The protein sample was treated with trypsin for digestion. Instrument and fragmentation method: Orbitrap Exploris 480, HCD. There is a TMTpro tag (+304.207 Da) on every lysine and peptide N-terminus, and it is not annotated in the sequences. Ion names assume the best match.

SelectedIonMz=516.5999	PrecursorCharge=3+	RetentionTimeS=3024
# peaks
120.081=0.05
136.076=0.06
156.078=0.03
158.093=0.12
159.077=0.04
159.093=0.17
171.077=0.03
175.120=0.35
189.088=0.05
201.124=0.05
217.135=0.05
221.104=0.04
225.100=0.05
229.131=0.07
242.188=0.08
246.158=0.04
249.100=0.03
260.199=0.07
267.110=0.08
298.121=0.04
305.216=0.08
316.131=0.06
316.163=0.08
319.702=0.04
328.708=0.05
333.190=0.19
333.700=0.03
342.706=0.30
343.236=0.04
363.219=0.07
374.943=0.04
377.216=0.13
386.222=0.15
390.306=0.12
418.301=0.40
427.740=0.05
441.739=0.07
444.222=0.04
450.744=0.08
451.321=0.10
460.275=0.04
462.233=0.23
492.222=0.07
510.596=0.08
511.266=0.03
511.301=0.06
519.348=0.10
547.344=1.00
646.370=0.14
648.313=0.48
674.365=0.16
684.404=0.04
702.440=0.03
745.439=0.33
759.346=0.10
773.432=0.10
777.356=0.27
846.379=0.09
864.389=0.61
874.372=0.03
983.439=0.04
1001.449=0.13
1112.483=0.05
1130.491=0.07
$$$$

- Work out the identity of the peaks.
  b2+: 547.344
y7+: 864.389
y5+: 648.313
b1+: 418.301
y1+: 175.120
b3++: 342.706
y6+: 777.356
y4+: 462.233
y3+: 333.190
imm(W): 159.093
b4++: 386.222
y8+: 1001.449
b4-H2O++: 377.216
y1-NH3+: 158.093
a1+: 390.306
a2+: 519.348
y6-H2O+: 759.346
y7-H2O+: 846.379
y3-NH3+: 316.163
int EH: 267.110
tag ion: 305.216
precursor-H2O+++: 510.596
b5++: 450.744
b5-H2O++: 441.739
y9+: 1130.491
y2-NH3+: 229.131
y8-H2O++: 492.222
int EW: 316.131
y9-H2O+: 1112.483
int HS: 225.100
y4-H2O+: 444.222
y8-H2O+: 983.439
int EW-H2O: 298.121
int SA: 159.077
y2+: 246.158
b3+: 684.404
int EH-H2O: 249.100
b3-H2O++: 333.700

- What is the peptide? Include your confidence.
  LEHSEWESAR
Certainty: 0.99

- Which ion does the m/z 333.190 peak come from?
  The ion observed at m/z 333.190 is y3+. It represents the last 3 residues (SAR), charge 1+.